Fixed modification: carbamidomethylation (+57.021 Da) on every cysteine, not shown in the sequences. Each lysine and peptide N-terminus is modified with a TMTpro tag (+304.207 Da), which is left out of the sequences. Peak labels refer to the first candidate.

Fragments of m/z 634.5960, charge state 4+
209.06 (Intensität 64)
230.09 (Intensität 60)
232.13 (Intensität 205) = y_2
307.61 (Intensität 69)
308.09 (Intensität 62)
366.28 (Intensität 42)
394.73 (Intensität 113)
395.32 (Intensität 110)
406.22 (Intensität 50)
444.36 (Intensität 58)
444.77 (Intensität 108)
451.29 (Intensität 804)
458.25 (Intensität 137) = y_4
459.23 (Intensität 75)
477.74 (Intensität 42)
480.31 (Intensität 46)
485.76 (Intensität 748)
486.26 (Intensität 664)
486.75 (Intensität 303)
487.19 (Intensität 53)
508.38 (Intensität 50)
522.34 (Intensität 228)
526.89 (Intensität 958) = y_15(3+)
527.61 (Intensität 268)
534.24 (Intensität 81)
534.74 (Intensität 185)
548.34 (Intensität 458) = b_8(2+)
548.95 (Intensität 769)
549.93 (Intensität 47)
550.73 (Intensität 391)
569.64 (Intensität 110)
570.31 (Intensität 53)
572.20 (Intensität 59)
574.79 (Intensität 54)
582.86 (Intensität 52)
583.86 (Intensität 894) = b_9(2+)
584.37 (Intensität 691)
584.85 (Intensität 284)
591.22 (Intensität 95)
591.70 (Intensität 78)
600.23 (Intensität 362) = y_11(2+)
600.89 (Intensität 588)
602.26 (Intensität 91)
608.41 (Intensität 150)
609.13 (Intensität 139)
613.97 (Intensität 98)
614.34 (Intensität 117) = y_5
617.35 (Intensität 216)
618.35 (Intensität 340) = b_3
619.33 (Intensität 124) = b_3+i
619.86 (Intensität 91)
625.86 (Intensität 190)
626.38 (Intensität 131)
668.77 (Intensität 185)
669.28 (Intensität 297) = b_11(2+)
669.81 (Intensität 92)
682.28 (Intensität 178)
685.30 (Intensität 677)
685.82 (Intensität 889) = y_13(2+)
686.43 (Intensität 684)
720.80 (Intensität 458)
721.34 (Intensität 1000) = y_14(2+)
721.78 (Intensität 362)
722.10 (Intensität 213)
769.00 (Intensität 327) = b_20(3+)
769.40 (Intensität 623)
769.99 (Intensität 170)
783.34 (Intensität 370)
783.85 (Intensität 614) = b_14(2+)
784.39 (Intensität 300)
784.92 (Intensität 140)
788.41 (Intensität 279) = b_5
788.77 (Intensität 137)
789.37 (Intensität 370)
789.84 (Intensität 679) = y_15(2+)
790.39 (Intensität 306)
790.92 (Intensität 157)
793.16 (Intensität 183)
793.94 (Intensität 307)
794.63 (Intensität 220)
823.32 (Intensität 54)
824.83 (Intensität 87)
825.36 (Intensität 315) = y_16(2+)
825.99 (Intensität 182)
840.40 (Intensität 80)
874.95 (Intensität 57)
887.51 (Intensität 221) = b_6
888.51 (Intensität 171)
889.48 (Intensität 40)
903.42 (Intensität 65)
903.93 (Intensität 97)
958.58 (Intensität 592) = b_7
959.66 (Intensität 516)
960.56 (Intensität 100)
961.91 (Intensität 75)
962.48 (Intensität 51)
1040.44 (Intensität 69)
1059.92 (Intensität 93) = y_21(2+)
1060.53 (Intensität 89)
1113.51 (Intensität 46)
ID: LAELGVAHAVAGGDLNERPEGR
Posterior probability: 99%
Modified residues: only the fixed ones; Molecular formula: C102[13C]7H180N32[15N]2O35; Explained intensity: 35%; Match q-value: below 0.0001; From protein: Endonuclease/exonuclease/phosphatase domain-containing protein (KY5_2110c, A0A291Q6F4); Observed mass: 2534.355 Da; Residues whose order the peaks leave open: A2-E3, L4-G5, V10-A11, G12-D14, L15-E17, P19-E20, G21-R22

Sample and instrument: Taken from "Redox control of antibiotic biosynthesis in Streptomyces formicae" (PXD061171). The sample material stems from Streptomyces formicae. Sample conditions: material: whole-cell biomass; medium: SFM agar; time: 5 days growth. enzyme=trypsin. How were the spectra acquired? On Orbitrap Eclipse, using CID. Fragments were measured at unit resolution, so match them within 0.5 m/z.